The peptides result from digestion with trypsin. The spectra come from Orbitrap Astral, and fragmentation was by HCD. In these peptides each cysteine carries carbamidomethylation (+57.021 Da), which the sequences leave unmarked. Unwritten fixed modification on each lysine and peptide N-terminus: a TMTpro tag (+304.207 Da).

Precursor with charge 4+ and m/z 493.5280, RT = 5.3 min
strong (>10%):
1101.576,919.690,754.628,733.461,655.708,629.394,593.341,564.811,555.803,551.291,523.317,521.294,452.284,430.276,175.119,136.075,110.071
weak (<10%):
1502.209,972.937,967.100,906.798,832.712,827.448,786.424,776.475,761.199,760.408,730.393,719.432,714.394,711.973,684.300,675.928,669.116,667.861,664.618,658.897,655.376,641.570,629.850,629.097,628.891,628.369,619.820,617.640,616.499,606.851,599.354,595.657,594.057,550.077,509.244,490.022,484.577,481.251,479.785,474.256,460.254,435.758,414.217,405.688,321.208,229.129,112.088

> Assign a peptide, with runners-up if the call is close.
FAPLHGGGSLHYALAR
ID confidence: very strong, 99%
Alternatives: none close

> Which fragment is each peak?
110.071 immonium H | 112.088 immonium R-NH3 | 136.075 immonium Y | 175.119 y1+ | 229.129 y2-NH3+ | 430.276 y4+ | 435.758 b5++ | 452.284 b1+ | 460.254 b11+++ | 521.294 b8++ | 523.317 b2+ | 551.291 y11++ | 555.803 b9-H2O++ | 564.811 b9++ | 593.341 y5+ | 619.820 y12++ | 667.861 y13-NH3++ | 730.393 y6+ | 733.461 b4+ | 760.408 y15++ | 1101.576 y11+

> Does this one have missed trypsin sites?
Zero missed sites.